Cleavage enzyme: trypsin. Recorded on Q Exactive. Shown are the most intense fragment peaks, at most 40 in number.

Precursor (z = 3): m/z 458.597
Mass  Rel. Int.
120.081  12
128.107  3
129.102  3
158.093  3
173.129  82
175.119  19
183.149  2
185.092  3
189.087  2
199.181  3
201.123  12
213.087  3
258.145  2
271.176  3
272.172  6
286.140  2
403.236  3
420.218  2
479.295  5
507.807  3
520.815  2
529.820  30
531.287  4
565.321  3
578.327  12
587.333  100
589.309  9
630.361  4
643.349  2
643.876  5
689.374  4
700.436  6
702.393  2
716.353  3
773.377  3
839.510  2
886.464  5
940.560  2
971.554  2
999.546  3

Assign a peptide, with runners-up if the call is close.
SLDTTRLEGLLR, 0.99

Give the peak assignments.
| m/z | ion |
|---|---|
| 175.119 | y1 +R |
| 700.436 | y6 |
| 479.295 | y8^2 +TR |
| 529.820 | y9^2 +T |
| 587.333 | y10^2 +D |
| 643.876 | y11^2 +L |
| 201.123 | b2 +SL |
| 158.093 | y1-NH3 |
| 271.176 | y2-NH3 |
| 839.510 | y7-NH3 |
| 940.560 | y8-NH3 |
| 520.815 | y9-H2O^2 |
| 578.327 | y10-H2O^2 |
| 173.129 | a2 |